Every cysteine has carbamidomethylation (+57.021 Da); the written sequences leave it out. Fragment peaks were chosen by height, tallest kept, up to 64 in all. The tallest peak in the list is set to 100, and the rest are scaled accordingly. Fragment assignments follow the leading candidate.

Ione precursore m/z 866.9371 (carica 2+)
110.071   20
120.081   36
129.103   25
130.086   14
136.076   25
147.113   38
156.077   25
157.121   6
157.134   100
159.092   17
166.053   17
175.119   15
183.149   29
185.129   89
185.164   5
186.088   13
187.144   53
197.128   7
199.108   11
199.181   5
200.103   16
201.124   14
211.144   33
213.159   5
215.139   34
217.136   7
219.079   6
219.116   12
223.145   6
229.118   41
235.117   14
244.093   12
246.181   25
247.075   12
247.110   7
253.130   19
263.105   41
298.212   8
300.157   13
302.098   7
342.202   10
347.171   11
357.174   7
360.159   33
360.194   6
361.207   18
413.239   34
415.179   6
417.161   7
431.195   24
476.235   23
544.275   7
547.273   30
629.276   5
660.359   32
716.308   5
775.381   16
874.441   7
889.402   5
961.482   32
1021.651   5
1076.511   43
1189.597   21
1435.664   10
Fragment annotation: y1 +K = 147.113 | y2 +V = 246.181 | y3 +D = 361.207 | y4 +D = 476.235 | y5 +A = 547.273 | y6 +L = 660.359 | y7 +D = 775.381 | y8 +V = 874.441 | y9 +S = 961.482 | y10 +D = 1076.511 | y11 +L = 1189.597 | y13 +DM = 1435.664 | b2 +AI = 185.129 | b3 +I = 298.212 | b4 +D = 413.239 | b5 +M = 544.275 | y1-18 = 129.103 | y1-17 = 130.086 | a2 = 157.134 | int(ID-28) = 201.124 | int(DM-28) = 219.079 | int(ID) = 229.118 | int(DM) = 247.075 | int(DLA) = 300.157 | int(ADD) = 302.098 | int(IID) = 342.202 | int(IDM) = 360.159 | int(DLAD) = 415.179 | int(DSVD) = 417.161
Top hit: AIIDMLDSVDLADDVK
Estimated confidence: 99%
Modifications: none; Elemental formula: C74H125N17O28S

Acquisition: The study covers Spodoptera frugiperda and Trichoplusia ni. Sample details: strain: Sf21; material: cells; extract: tryptic peptides, high pH reversed-phase prefractionated; method: MaxQuant Andromeda peak list, HCD FTMS. Digestion enzyme: trypsin. Peaks come from MaxQuant's processed lists, in which most multiply charged fragments are given as 1+.